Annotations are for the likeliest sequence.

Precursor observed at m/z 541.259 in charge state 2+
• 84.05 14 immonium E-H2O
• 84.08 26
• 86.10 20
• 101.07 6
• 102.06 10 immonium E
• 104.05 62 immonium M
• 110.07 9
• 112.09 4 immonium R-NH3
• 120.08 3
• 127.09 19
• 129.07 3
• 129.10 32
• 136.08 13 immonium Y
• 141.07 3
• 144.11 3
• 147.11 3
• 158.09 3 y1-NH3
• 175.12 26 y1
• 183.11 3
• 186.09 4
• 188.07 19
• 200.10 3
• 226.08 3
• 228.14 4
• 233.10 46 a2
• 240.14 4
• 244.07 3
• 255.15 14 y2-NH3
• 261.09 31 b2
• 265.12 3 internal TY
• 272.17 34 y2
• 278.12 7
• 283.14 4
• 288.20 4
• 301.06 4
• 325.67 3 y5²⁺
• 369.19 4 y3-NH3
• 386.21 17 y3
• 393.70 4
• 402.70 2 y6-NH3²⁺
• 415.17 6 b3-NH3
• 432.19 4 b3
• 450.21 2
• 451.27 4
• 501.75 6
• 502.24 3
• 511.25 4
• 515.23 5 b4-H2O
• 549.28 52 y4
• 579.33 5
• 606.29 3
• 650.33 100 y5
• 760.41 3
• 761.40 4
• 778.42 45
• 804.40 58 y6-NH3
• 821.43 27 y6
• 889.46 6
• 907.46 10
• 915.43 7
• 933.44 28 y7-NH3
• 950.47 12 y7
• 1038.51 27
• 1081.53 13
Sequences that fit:
* MEK[+43.0058]TYNPR, likely
* [+43.0058]-MEKTYNPR, unlikely
Taxon: Enterobacter cloacae

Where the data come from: The sample was obtained from Enterobacter cloacae. Recorded for this sample: strain: ATCC 23355; material: cell lysate; extract: streptavidin enrichment of click-labelled proteins. Enzyme: trypsin. What were the spectra measured on? Q Exactive Plus. Processing: isotope clusters collapsed and converted to charge 1; other peaks left as measured.